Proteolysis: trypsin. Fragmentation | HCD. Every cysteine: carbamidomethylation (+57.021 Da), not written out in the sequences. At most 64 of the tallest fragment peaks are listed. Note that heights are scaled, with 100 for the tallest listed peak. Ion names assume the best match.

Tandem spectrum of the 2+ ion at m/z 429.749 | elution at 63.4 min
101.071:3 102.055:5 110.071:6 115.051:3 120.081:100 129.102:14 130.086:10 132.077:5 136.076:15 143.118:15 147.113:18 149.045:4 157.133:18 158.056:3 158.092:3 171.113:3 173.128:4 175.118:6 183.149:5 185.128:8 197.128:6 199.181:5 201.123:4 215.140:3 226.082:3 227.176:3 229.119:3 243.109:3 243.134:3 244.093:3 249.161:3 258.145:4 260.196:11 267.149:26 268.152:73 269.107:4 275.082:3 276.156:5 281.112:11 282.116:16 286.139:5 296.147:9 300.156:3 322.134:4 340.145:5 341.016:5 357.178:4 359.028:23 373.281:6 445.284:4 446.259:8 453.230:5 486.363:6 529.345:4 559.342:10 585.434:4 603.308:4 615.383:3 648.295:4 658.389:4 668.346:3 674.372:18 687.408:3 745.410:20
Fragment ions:
147.113,y1
276.156,y2
446.259,y4
559.342,y5
674.372,y6
745.410,y7
185.128,b2
300.156,b3
129.102,y1-H2O
130.086,y1-NH3
258.145,y2-H2O
157.133,a2
286.139,int(DLG)
357.178,int(ADLG)
102.055,imm(E)
Top candidate: LADLGLEK (99%)
Modifications: none
Explained intensity: 25%
Bond coverage: 6 of 7
Measured neutral mass: 857.483 Da
Stretches of unproven order: G5-L6